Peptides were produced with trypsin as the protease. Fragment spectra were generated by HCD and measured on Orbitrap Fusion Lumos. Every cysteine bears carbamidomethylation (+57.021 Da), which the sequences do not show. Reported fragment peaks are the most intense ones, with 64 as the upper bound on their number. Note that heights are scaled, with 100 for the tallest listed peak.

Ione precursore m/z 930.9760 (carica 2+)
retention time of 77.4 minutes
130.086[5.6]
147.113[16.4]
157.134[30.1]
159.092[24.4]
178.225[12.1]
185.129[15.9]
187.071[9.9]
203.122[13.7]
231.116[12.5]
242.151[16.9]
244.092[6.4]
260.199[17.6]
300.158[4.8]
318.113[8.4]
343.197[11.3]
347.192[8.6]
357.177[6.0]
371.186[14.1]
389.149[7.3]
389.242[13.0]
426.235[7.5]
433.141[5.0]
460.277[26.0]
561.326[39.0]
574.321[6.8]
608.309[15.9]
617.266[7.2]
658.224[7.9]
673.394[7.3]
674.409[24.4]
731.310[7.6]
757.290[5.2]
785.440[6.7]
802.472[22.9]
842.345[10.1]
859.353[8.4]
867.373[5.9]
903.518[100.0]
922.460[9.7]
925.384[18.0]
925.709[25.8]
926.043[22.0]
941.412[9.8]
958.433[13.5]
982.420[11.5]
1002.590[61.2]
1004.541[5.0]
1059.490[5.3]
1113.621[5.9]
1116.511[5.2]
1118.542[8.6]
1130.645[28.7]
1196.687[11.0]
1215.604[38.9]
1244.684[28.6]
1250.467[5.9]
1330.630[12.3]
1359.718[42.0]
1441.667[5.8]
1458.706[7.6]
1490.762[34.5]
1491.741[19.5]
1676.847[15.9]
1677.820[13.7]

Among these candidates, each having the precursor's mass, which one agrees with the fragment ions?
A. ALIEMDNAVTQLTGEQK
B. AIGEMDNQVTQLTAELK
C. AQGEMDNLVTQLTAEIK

Pick B, AIGEMDNQVTQLTAELK.

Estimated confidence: 0.99
What each peak is:
y1-NH3: 130.086
y1: 147.113
a2: 157.134
b2: 185.129
internal GE: 187.071
b3: 242.151
y2: 260.199
internal IGE: 300.158
internal GEM: 318.113
a4: 343.197
b4: 371.186
y3: 389.242
internal GEMD: 433.141
y4: 460.277
y5: 561.326
b6: 617.266
y6: 674.409
b7: 731.310
y7-NH3: 785.440
y7: 802.472
b8-NH3: 842.345
b8: 859.353
y8: 903.518
precursor-NH3 2+: 922.460
b9-NH3: 941.412
b9: 958.433
y9: 1002.590
b10: 1059.490
y10-NH3: 1113.621
y10: 1130.645
y11: 1244.684
y12: 1359.718
y13: 1490.762
y15: 1676.847
Probably co-isolated: MVVGGAQAGDSGTYHCTAAEWIQDPDGSWVQVAEK (4+), giving b2 231.116, y3 347.192, y5 574.321, y6 673.394, y11 1215.604, y12 1330.630